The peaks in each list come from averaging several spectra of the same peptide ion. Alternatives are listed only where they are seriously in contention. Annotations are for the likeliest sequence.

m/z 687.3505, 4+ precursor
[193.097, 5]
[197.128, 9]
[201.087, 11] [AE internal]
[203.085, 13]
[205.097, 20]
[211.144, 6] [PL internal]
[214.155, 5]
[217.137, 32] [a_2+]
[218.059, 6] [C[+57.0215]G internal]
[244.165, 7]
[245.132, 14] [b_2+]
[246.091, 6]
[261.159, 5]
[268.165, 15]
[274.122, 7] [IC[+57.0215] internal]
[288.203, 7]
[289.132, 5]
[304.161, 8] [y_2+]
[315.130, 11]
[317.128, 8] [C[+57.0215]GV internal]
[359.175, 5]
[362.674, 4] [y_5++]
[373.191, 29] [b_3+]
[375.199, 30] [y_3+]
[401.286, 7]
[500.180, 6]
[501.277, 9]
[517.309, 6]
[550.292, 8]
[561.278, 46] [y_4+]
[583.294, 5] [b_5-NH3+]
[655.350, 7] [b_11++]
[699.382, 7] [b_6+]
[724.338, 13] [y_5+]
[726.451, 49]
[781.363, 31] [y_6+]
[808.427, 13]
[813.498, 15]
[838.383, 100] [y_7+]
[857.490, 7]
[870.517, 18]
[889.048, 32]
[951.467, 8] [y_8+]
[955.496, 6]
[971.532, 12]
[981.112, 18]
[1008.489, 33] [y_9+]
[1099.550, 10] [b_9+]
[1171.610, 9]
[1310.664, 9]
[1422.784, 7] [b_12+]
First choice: MLQLNVDERPLIC[+57.0215]GVGLGGYWAER [99%]
Modifications: carbamidomethylation on C13; Calculated monoisotopic mass: 2745.3731 Da; Intensity explained: 55%; Bonds covered: 14 of 23; Protein match: UPF0227 protein YcfP (ycfP, P0A8E1); Location: 53-76; Order taken from the database: M1-L2, L4-V6, D7-R9, P10-L11, C13-V15, E23-R24

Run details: Organism: Escherichia coli. Ions fragmented via HCD.